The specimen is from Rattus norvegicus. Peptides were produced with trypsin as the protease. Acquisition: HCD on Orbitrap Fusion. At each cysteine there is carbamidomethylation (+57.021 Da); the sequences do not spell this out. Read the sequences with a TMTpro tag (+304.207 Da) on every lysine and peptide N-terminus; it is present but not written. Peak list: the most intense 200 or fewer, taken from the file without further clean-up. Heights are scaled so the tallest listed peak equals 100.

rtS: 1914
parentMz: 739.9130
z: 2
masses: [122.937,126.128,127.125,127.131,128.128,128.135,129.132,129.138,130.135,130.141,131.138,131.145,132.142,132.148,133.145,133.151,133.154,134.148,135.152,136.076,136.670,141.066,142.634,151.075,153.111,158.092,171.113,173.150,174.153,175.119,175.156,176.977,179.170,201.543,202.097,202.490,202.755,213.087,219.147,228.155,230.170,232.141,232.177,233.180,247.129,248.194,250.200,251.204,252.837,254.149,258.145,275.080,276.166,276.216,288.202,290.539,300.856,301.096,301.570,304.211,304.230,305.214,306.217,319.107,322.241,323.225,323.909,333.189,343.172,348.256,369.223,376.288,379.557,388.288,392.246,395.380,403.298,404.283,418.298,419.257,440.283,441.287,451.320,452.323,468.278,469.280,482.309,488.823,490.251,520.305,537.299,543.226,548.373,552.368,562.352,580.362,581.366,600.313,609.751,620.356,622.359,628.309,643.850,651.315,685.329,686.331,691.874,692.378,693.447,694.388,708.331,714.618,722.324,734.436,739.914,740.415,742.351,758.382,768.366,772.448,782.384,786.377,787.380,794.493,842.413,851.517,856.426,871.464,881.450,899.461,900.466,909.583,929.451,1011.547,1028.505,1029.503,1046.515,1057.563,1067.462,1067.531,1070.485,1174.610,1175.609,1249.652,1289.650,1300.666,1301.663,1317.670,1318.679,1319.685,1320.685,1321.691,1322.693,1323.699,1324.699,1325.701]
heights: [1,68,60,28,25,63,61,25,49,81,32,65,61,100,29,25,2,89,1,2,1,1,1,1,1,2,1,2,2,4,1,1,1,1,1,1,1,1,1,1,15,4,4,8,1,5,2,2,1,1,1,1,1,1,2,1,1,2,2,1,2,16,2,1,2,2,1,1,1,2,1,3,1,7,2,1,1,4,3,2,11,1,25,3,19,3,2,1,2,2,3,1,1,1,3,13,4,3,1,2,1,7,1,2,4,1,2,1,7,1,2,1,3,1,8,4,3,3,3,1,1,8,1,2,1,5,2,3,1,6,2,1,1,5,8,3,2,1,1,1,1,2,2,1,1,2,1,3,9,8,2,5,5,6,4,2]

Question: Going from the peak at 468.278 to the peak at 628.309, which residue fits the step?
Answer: gap=160.031; residue=cysteine (C) with carbamidomethylation; residue mass=160.031

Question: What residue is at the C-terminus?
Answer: Lysine, symbol K.

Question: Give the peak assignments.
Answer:
- 451.32: y1
- 580.36: y2
- 693.45: y3
- 794.49: y4
- 851.52: y5
- 1011.55: y6
- 468.28: b1
- 628.31: b2
- 685.33: b3
- 786.38: b4
- 899.46: b5
- 1028.51: b6
- 562.35: y2-H2O
- 768.37: b4-H2O
- 881.45: b5-H2O
- 440.28: a1
- 600.31: a2
- 758.38: a4
- 871.46: a5
- 739.91: precursor++
- 301.10: int. CGT-H2O
- 319.11: int. CGT
- 136.08: immonium Y
- 305.21: cleaved tag
- 126.13: reporter
- 127.13: reporter
- 127.13: reporter
- 128.13: reporter
- 128.14: reporter
- 129.13: reporter
- 129.14: reporter
- 130.14: reporter
- 130.14: reporter
- 131.14: reporter
- 131.15: reporter
- 132.14: reporter
- 132.15: reporter
- 133.15: reporter
- 133.15: reporter
- 133.15: reporter
- 134.15: reporter
- 135.15: reporter
- 306.22: cleaved tag isotope
- 441.29: a1 isotope
- 452.32: y1 isotope
- 469.28: b1 isotope
- 581.37: y2 isotope
- 686.33: b3 isotope
- 740.42: precursor++ isotope
- 787.38: b4 isotope
- 900.47: b5 isotope
- 1029.50: b6 isotope

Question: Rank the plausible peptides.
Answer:
* YCGTLEK 99%

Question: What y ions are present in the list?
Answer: y1, y2, y3, y4, y5 and y6.

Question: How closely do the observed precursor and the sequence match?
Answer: The mass error is +1.3 ppm, as the calculated m/z is 739.9121.